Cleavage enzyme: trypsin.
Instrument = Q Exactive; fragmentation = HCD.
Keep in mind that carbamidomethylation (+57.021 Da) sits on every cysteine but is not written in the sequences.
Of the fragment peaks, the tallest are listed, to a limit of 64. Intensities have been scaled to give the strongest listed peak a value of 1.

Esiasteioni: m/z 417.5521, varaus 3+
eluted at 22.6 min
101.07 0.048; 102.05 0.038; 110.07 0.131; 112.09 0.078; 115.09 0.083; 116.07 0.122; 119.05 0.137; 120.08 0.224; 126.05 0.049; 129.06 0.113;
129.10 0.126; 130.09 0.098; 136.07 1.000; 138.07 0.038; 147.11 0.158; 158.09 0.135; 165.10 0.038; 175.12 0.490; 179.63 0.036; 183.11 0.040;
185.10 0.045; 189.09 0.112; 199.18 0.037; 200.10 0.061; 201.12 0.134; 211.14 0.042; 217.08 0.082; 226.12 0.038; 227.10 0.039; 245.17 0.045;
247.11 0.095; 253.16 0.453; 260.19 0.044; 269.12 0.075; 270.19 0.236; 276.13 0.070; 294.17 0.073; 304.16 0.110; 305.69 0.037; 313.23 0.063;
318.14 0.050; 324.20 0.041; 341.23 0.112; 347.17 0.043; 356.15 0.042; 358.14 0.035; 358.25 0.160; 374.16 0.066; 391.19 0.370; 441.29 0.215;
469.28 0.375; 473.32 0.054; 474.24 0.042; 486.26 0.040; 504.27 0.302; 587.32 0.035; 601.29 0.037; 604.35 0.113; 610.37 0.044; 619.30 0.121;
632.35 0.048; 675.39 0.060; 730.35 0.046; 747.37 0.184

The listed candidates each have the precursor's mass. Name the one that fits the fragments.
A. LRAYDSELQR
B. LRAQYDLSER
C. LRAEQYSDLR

B; LRAQYDLSER. A count of matched b and y ions gives 5 for A, 11 for B and 4 for C.

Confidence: 99%
Identified fragments: y1 at 175.12, y2 at 304.16, y3 at 391.19, y4 at 504.27, y5 at 619.30, b2 at 270.19, b3 at 341.23, b4 at 469.28, b5 at 632.35, b6 at 747.37, b8(2+) at 474.24, y1-NH3 at 158.09, y3-NH3 at 374.16, y4-H2O at 486.26, y5-H2O at 601.29, b2-NH3 at 253.16, b3-NH3 at 324.20, b6-NH3 at 730.35, a3 at 313.23, a4 at 441.29, a5 at 604.35, int. LS-H2O at 183.11, int. SE-CO at 189.09, int. AQ at 200.10, int. LS at 201.12, int. SE at 217.08, immonium Q at 101.07, immonium E at 102.05, immonium R-NH3 at 112.09, immonium Y at 136.07